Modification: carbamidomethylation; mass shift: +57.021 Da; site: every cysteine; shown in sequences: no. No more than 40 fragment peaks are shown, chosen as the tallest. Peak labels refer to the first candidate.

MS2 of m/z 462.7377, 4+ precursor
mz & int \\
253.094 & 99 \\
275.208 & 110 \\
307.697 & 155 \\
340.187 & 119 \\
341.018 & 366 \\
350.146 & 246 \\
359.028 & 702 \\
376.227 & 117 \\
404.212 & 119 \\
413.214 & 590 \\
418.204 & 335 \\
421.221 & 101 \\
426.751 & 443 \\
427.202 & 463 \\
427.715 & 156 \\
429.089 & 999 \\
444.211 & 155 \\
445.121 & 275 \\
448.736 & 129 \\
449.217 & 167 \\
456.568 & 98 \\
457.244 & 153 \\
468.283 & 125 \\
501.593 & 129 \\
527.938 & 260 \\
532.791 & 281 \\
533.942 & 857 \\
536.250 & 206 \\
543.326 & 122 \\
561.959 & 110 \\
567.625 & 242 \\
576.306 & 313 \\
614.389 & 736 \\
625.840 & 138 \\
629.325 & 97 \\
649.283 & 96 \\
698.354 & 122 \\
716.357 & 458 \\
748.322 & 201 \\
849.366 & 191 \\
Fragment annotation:
| m/z | ion |
|---|---|
| 275.208 | y2 |
| 614.389 | y5 |
| 307.697 | y5++ |
| 376.227 | y6++ |
| 426.751 | y7++ |
| 532.791 | y9++ |
| 576.306 | y10++ |
| 625.840 | y11++ |
| 501.593 | y13+++ |
| 533.942 | y14+++ |
| 567.625 | y15+++ |
| 340.187 | internal PEL |
| 350.146 | internal PDH |
| 421.221 | internal HVSP |
| 449.217 | internal PDHV |
| 468.283 | internal PELK |
| 536.250 | internal PDHVS |
Potential peptides:
#1 FTPDHVSPDTHPELKK, firm
PTMs: none | Theoretical neutral mass: 1846.9214 Da | Mass error: +0.2 ppm | Backbone bonds with an ion: 10 of 15 | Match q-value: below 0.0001 | Measured neutral mass: 1846.922 Da | Stretches of unproven order: D4-H5, P8-D9, P12-L14

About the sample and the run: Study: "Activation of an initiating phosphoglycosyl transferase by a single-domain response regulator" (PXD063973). Taxonomy: Myxococcus xanthus DK 1622. Sample conditions: strain: DK1622 background; material: cells. Digest: trypsin. The mass spectrometer used was Orbitrap Exploris 480, with HCD as the fragmentation method.